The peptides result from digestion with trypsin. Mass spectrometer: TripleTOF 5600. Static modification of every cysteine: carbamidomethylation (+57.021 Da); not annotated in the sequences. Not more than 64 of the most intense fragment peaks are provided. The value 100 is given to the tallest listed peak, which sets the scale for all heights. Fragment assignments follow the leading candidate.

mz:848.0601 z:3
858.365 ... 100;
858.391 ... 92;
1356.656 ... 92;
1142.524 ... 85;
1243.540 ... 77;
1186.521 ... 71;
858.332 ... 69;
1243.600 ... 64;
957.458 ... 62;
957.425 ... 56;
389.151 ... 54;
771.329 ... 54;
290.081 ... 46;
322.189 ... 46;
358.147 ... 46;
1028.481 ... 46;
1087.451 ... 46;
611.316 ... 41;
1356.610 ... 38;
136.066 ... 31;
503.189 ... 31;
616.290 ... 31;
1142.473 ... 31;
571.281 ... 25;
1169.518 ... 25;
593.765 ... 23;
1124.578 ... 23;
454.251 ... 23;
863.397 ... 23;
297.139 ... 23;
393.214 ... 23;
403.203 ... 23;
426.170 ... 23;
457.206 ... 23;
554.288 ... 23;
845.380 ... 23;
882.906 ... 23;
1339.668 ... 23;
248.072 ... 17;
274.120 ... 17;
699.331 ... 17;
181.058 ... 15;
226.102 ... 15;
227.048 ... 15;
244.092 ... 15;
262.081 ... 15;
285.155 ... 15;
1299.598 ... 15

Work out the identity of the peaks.
322.19,y2 +FR
771.33,y6
858.37,y7 +S
957.43,y8 +V
1028.48,y9 +A
1142.52,y10 +N
1243.54,y11 +T
1356.66,y12 +I
290.08,b2 +CE
389.15,b3 +V
503.19,b4 +N
1087.45,b9
1186.52,b10 +V
1299.60,b11 +I
262.08,a2
244.09,internal DQ
248.07,internal SC
285.16,internal NAV
457.21,internal NIND

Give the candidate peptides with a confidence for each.
#1 CEVNINDQNVITNAVSCGTMFR | almost certain